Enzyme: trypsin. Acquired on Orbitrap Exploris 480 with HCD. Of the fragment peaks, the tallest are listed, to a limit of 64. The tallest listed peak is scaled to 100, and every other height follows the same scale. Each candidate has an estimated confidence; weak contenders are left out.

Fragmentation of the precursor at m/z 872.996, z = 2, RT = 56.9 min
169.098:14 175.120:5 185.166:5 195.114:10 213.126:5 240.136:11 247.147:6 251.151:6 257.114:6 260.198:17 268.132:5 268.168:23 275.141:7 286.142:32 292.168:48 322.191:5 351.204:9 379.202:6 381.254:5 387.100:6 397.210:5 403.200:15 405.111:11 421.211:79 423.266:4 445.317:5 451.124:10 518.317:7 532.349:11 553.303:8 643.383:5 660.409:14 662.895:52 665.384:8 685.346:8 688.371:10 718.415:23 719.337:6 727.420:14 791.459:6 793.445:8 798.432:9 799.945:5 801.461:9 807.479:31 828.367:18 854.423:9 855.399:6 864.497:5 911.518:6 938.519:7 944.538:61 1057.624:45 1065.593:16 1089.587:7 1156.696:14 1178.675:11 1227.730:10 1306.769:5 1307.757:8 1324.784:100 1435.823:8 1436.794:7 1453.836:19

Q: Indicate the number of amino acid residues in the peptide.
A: Residues: 14.

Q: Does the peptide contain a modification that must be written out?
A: Yes, the peptide has carbamidomethylation on K12.

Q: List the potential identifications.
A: YKEPAVIHFQSK(cam)LK, 0.90

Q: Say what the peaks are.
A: 169.10 -> int(PA), 251.15 -> int(IH), 260.20 -> y2, 268.17 -> int(PAV), 275.14 -> b2-NH3, 292.17 -> b2, 381.25 -> int(PAVI), 397.21 -> int(EPAV), 403.20 -> b3-H2O, 421.21 -> b3, 445.32 -> y3, 532.35 -> y4, 643.38 -> y5-NH3, 660.41 -> y5, 662.90 -> y11^2, 665.38 -> int(PAVIHF), 688.37 -> b6, 718.42 -> y12-H2O^2, 727.42 -> y12^2, 791.46 -> y13^2, 799.95 -> b13^2, 801.46 -> b7, 807.48 -> y6, 938.52 -> b8, 944.54 -> y7, 1057.62 -> y8, 1156.70 -> y9, 1227.73 -> y10, 1306.77 -> y11-H2O, 1307.76 -> y11-NH3, 1324.78 -> y11, 1435.82 -> y12-H2O, 1436.79 -> y12-NH3, 1453.84 -> y12

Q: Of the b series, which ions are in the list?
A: b2, b3, b6, b7, b8 and b13.

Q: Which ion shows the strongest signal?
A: The identity of the m/z 1324.784 peak is y11: the last 11 residues (PAVIHFQSKLK), charge 1+.